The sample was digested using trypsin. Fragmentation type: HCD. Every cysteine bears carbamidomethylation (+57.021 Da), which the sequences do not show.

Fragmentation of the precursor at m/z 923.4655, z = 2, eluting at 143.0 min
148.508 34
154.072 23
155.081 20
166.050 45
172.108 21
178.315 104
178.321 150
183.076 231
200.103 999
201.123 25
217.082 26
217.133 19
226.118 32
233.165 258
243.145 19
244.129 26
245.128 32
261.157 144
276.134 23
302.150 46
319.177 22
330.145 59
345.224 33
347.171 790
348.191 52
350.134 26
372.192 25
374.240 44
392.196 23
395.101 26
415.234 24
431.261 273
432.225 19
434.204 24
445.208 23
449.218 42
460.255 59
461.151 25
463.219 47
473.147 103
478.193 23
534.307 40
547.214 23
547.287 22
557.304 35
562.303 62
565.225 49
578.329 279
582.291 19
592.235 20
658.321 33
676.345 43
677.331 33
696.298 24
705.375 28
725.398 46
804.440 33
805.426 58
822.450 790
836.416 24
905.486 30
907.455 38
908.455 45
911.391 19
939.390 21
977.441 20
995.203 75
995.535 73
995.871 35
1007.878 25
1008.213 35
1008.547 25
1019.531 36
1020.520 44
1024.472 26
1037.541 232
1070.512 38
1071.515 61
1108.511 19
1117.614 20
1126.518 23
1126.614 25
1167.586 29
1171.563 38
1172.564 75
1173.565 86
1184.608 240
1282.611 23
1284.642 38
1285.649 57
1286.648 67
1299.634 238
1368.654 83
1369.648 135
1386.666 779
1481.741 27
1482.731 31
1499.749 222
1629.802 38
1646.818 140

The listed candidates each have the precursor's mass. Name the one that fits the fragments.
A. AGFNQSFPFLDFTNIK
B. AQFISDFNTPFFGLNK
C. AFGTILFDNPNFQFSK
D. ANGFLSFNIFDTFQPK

Answer: B

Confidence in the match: 0.99
Peak annotations: {"172.108": "a2", "183.076": "b2-NH3", "200.103": "b2", "201.123": "int IS", "217.133": "int PF-CO", "243.145": "y2-H2O", "244.129": "y2-NH3", "245.128": "int PF", "261.157": "y2", "276.134": "int QF", "319.177": "a3", "330.145": "b3-NH3", "347.171": "b3", "348.191": "int FIS", "350.134": "int SDF", "374.240": "y3", "392.196": "int PFF", "431.261": "y4", "432.225": "int FGLN", "449.218": "int PFFG", "460.255": "b4", "463.219": "int FISD", "478.193": "int DFNT", "547.287": "b5", "562.303": "int PFFGL", "578.329": "y5", "676.345": "int PFFGLN", "725.398": "y6", "805.426": "y7-NH3", "822.450": "y7", "905.486": "y8-H2O", "1019.531": "y9-H2O", "1020.520": "y9-NH3", "1024.472": "b9", "1037.541": "y9", "1167.586": "y10-NH3", "1184.608": "y10", "1282.611": "y11-NH3", "1299.634": "y11", "1368.654": "y12-H2O", "1369.648": "y12-NH3", "1386.666": "y12", "1481.741": "y13-H2O", "1482.731": "y13-NH3", "1499.749": "y13", "1629.802": "y14-NH3", "1646.818": "y14"}